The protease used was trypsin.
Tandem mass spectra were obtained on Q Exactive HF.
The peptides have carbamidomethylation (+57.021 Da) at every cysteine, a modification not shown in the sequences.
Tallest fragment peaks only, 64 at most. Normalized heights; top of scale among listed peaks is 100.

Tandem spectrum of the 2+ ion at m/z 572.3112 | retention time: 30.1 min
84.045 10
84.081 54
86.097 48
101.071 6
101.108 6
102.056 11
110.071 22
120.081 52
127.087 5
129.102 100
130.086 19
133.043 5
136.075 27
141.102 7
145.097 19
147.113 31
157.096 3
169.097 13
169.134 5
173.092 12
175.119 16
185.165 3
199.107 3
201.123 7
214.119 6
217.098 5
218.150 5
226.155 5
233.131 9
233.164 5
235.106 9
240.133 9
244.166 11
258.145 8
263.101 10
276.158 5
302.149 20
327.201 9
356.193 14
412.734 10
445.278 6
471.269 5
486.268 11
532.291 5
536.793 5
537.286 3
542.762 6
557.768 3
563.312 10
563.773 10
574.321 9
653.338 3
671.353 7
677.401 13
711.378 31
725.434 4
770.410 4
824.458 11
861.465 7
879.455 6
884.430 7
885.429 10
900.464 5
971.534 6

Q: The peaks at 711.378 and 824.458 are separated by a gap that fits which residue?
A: The difference is 113.080, which corresponds to leucine or isoleucine (L/I), residue mass 113.084.

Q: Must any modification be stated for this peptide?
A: No reportable modification.

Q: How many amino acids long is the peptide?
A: 11 residues.

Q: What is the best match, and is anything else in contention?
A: {"ATFIHEAGGIK": "secure, 99%"}

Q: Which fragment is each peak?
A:
147.113  y1 +K
445.278  y5
574.321  y6 +E
711.378  y7 +H
356.193  y7^2+
824.458  y8 +I
412.734  y8^2+
971.534  y9 +F
486.268  y9^2+
536.793  y10^2+ +T
173.092  b2 +AT
884.430  b9
129.102  y1-18
130.086  y1-17
302.149  b3-18
145.097  a2
563.312  parent-18^2+
84.045  imm. E-18
84.081  imm. K-17
86.097  imm. L/I
101.108  imm. K
102.056  imm. E
110.071  imm. H
120.081  imm. F

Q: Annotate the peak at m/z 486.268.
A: The signal at m/z 486.268 corresponds to y9^2+, namely the last 9 residues (FIHEAGGIK), charge 2+.